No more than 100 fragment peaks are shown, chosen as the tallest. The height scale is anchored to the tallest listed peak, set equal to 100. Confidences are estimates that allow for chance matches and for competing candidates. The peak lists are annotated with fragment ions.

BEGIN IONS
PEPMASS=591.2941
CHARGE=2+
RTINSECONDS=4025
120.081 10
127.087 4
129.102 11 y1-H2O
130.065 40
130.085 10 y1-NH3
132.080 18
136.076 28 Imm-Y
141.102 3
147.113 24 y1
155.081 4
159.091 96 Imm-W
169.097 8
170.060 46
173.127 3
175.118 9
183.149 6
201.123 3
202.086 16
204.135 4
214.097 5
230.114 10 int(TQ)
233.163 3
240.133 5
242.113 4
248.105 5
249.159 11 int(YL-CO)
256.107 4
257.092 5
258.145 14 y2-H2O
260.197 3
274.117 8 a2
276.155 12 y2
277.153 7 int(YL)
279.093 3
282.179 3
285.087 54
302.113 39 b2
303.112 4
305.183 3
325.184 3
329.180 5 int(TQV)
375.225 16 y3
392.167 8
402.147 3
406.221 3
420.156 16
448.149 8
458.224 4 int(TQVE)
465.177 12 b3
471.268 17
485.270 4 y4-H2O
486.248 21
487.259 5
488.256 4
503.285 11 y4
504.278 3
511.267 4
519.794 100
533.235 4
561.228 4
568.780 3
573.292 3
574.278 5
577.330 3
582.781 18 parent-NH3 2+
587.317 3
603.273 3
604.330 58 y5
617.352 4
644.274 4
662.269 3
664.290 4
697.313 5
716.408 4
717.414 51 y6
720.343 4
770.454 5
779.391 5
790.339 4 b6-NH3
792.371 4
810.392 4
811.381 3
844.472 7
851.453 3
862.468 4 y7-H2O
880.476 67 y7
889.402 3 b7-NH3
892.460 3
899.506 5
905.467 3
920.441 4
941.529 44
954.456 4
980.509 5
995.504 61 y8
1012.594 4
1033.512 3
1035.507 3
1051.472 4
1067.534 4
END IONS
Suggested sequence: WDYLTQVEK, confident
Modifications: none
Precursor mass error: -2.4 ppm
Bonds covered: 8 of 8
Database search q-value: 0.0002
Protein: Calcyclin-binding protein (Cacybp, Q6AYK6)
Observed mass: 1180.574 Da
Probable second peptide in the scan: SGPPQVDELLK [z=2] - b3 = 242.113; y2 = 260.197; y5 = 617.352; y7 = 844.472; y8 = 941.529

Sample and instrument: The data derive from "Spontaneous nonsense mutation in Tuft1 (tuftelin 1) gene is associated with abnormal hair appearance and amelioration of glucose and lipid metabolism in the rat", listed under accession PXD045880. Source organism: Rattus norvegicus. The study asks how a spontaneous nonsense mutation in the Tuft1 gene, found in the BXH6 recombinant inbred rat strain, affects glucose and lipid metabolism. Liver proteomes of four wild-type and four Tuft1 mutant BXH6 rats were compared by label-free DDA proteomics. Sample details: strain: BXH6 recombinant inbred; material: liver; genotype: Tuft1 nonsense mutant. The digesting enzyme was trypsin. These are HCD spectra acquired on Orbitrap Exploris 480.